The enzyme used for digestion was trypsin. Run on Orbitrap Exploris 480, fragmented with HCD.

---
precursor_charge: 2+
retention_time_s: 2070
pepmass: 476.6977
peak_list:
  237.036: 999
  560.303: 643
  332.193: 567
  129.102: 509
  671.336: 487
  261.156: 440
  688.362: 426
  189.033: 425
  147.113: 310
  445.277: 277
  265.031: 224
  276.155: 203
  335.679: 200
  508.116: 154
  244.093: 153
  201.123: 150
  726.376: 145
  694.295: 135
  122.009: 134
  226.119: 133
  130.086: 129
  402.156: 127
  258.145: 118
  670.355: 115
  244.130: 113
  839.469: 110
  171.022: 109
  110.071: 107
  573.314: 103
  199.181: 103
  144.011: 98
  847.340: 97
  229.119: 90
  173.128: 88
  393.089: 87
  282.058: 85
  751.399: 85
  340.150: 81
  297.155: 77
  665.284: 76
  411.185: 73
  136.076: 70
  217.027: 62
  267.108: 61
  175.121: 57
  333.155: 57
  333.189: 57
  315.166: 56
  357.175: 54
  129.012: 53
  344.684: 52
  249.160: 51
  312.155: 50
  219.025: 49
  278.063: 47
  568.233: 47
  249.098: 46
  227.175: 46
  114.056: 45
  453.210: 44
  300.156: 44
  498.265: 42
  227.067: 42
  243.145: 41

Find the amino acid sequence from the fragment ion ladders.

The precursor m/z of 476.6977 at charge 2+ translates to a neutral mass of 951.381 Da.

Start at 19.018 (water plus a proton) and follow the y series from the C-terminus:
y1 147.113: +128.095 = K
y2 261.156: +114.043 = N
y3 332.193: +71.037 = A
y4 445.277: +113.084 = L/I
y5 560.303: +115.026 = D
y6 688.362: +128.059 = Q
MH+ minus the last y ion: 264.03 = possibly C(+45.99) + D

b series, reading in from the N-terminus, initial value a proton (1.007):
b2 265.031: +264.024 = possibly C(+45.99) + D
b3 393.089: +128.058 = Q
b4 508.116: +115.027 = D

What the steps support is [264.024]QDLANK; they leave the rest open. L stands for leucine or isoleucine, which have the same mass.

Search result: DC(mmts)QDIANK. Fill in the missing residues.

DC(mmts) accounts for the 264.024 gap (calc. 264.024).
The peptide's calculated mass is 951.379 Da.

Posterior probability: 99%
Peaks accounted for:
a2 237.036
y5 560.303
y3 332.193
y1-H2O 129.102
y6-NH3 671.336
y2 261.156
y6 688.362
y1 147.113
y4 445.277
b2 265.031
y6-H2O^2 335.679
b4 508.116
int. QD 244.093
int. DI-CO 201.123
y1-NH3 130.086
y6-H2O 670.355
y2-NH3 244.130
int. DI 229.119
b3 393.089
y3-NH3 315.166
int. QDI 357.175
y6^2 344.684
int. C(mmts)Q 278.063
int. DIA 300.156
y2-H2O 243.145
Likely also present: RYAMGDAPDYDR (3+), giving y1 175.121, y3 453.210, y4 568.233, y5 665.284, b6 694.295